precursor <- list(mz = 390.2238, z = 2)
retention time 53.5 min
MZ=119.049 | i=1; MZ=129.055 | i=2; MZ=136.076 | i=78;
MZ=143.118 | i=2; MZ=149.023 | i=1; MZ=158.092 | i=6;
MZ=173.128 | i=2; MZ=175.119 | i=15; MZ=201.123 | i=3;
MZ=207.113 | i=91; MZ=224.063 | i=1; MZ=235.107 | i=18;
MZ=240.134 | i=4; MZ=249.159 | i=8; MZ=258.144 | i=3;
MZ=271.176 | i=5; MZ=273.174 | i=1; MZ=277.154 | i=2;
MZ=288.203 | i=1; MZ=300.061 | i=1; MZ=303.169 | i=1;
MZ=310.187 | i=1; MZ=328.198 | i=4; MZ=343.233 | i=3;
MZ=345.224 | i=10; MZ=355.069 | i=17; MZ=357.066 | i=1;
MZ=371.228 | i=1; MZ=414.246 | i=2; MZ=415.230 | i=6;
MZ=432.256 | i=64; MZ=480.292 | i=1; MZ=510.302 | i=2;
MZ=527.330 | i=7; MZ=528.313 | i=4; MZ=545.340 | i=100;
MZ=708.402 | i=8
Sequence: AYLSGLR
Posterior probability: 99%
Calculated mass: 778.4337 Da
Precursor error: -0.9 ppm
Explained intensity: 93%
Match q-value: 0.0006
Measured neutral mass: 778.433 Da
Order not fixed by the main ion series: none
Explained peaks:
545.34 y5
207.11 a2
136.08 Y immonium
432.26 y4
235.11 b2
175.12 y1
345.22 y3
249.16 int YL-CO
708.40 y6
527.33 y5-H2O
415.23 y4-NH3
158.09 y1-NH3
271.18 y2-NH3
528.31 y5-NH3
240.13 int LSG-H2O
328.20 y3-NH3
258.14 int LSG
201.12 int LS
414.25 y4-H2O
173.13 int LS-CO
277.15 int YL
288.20 y2
371.23 int LSGL
273.17 y5++

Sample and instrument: Organism: Chlamydomonas reinhardtii. Digestion: trypsin. Recorded on Orbitrap Fusion.